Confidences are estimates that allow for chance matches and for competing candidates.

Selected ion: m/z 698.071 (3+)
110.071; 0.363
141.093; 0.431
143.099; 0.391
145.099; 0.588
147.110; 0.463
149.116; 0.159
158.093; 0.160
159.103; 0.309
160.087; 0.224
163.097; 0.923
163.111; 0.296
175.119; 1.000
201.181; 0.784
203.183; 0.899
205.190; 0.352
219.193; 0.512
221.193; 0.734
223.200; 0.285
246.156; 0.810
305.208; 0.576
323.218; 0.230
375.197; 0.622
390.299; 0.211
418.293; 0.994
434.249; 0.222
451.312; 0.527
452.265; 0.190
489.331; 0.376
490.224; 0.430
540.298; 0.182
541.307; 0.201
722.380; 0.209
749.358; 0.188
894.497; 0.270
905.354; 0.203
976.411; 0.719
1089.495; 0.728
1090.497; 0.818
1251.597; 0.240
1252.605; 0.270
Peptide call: (+304.21)-EEADK(+304.21)FDVVK(+304.21) [low, 60%] / none of these [low, 40%]
Precursor neutral mass: 2091.191 Da
Peak assignments: y1 451.312, b1 434.249, b4 749.358, b7++ 722.380

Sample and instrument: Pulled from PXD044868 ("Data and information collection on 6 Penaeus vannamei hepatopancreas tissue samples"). Origin (species): Penaeus vannamei. Sample details: material: hepatopancreas; treatment: white spot syndrome virus infection; time: 12 h post infection. Digestion: trypsin. Data were collected on Q Exactive HF.